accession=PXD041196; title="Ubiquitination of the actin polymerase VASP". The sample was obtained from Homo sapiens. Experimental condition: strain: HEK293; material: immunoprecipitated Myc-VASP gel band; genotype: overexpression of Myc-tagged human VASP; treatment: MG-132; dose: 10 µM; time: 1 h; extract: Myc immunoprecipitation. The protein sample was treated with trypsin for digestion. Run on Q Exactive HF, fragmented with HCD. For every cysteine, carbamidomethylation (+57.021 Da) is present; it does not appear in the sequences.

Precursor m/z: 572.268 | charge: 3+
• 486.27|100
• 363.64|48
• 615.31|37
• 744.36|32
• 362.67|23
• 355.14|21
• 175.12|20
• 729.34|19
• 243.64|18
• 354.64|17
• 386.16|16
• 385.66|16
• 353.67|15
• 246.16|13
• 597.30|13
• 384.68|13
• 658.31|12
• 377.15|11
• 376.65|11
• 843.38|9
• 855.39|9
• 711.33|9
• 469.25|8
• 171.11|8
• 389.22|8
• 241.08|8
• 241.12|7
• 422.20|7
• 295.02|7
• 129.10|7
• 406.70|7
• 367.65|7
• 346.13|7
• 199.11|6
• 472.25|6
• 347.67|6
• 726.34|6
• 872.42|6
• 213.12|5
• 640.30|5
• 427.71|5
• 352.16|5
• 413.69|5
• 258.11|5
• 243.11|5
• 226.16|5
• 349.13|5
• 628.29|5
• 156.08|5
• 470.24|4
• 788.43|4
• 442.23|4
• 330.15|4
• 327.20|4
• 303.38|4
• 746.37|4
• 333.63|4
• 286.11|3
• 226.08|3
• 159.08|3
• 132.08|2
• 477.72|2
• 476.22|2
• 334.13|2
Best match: TPKDESANQEEPE[Methyl]AR [90%]
Mods: methylation on E13
Chemical formula: C69H111N21O30
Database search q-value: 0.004
Source protein: Vasodilator-stimulated phosphoprotein (VASP, P50552)
Residues: 284-298
Species: Homo sapiens
Stretches of unproven order: T1-P2, E5-S6
Identified fragments:
  159.08 SA internal
  171.11 a2
  175.12 y1
  199.11 b2
  213.12 PE[Methyl]-CO internal
  226.16 PK internal
  241.12 PE[Methyl] internal
  243.11 NQ internal
  243.64 y4^2
  246.16 y2
  258.11 QE internal
  327.20 b3
  389.22 y3
  413.69 b8-NH3^2
  422.20 b8^2
  427.71 y7-H2O^2
  442.23 b4
  477.72 b9-NH3^2
  486.27 y4
  597.30 y5-H2O
  615.31 y5
  628.29 PKDESA internal
  640.30 b6-H2O
  658.31 b6
  711.33 b7-H2O
  726.34 y6-H2O
  729.34 b7
  744.36 y6
  843.38 b8
  855.39 y7-NH3
  872.42 y7